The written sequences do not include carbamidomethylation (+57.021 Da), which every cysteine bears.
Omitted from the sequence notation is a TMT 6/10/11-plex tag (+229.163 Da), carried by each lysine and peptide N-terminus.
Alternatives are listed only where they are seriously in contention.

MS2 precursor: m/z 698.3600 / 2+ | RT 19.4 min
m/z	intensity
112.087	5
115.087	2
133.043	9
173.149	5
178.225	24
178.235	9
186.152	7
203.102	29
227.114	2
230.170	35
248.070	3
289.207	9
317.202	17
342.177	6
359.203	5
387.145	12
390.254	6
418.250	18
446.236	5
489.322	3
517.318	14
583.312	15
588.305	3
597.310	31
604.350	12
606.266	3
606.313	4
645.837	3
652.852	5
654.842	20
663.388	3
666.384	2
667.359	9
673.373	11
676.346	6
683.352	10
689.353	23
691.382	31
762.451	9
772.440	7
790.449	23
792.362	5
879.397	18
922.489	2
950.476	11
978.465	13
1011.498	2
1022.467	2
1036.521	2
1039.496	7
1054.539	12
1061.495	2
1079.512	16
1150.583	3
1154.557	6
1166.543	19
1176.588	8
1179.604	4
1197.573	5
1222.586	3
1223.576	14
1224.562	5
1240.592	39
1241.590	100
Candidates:
* STVSSVCSRPS [firm]
PTMs: only the fixed ones; Chemical formula: C53[13C]4H99N16[15N]O21S; Mass error: +2.0 ppm; Bond coverage: 10 of 10; Protein match: Alpha/beta-tubulin-N-acetyltransferase 9 (Nat9, F7FH79); Protein positions: 272-282; Taxon: Rattus norvegicus; Measured neutral mass: 1394.705 Da
Labelled peaks:
112.087	5	immonium R-NH3
115.087	2	?
133.043	9	immonium C(cam)
173.149	5	?
178.225	24	?
178.235	9	?
186.152	7	?
203.102	29	y2
227.114	2	?
230.170	35	cleaved tag
248.070	3	int CS
289.207	9	a1
317.202	17	b1
342.177	6	y3-NH3
359.203	5	y3
387.145	12	?
390.254	6	a2
418.250	18	b2
446.236	5	y4
489.322	3	a3
517.318	14	b3
583.312	15	?
588.305	3	b9-H2O^2
597.310	31	b9^2
604.350	12	b4
606.266	3	y5
606.313	4	?
645.837	3	b10^2
652.852	5	?
654.842	20	?
663.388	3	a5
666.384	2	?
667.359	9	?
673.373	11	b5-H2O
676.346	6	?
683.352	10	?
689.353	23	precursor-H2O^2
691.382	31	b5
762.451	9	a6
772.440	7	b6-H2O
790.449	23	b6
792.362	5	y7
879.397	18	y8
922.489	2	a7
950.476	11	b7
978.465	13	y9
1011.498	2	?
1022.467	2	?
1036.521	2	?
1039.496	7	?
1054.539	12	?
1061.495	2	y10-H2O
1079.512	16	y10
1150.583	3	?
1154.557	6	?
1166.543	19	?
1176.588	8	b9-NH3
1179.604	4	?
1197.573	5	?
1222.586	3	?
1223.576	14	?
1224.562	5	?
1240.592	39	?
1241.590	100	?

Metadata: Source organism: Rattus norvegicus. The proteins had been digested by trypsin. MS/MS on Q Exactive, fragmentation by HCD.